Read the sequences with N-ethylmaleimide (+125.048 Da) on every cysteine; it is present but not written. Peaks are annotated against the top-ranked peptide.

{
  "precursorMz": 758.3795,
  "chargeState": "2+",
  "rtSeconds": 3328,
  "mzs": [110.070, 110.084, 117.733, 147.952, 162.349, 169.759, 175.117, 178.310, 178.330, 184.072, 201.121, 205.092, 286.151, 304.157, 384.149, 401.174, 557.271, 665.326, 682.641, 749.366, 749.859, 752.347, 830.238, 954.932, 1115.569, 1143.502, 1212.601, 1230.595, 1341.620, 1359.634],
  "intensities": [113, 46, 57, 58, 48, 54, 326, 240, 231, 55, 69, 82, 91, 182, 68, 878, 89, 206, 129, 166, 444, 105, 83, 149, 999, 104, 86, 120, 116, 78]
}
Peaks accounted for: 175.117 y1 +R | 304.157 y2 +E | 1115.569 y10 | 1230.595 y11 +D | 1359.634 y12 +E | 286.151 b2 +RE | 401.174 b3 +D | 557.271 b10^2 | 1212.601 b11 +V | 1341.620 b12 +E | 384.149 b3-NH3 | 749.366 precursor-H2O^2 | 749.859 precursor-NH3^2
What it could be:
* REDGEWVVAAVER [0.99]
Mods: none
Theoretical neutral mass: 1514.7478 Da
Intensity explained: 67%
Backbone bonds with an ion: 6 of 12
Observed mass: 1514.744 Da
Order not shown by the fragments: G4-A10

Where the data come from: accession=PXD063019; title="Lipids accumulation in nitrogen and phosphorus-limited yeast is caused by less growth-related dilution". The study covers Yarrowia lipolytica and Rhodotorula toruloides. Conditions of this sample: strain: IFO0880; material: cells; method: label-free data-dependent acquisition, Orbitrap Fusion Lumos. The proteins had been digested by trypsin. How were the ions fragmented? By HCD.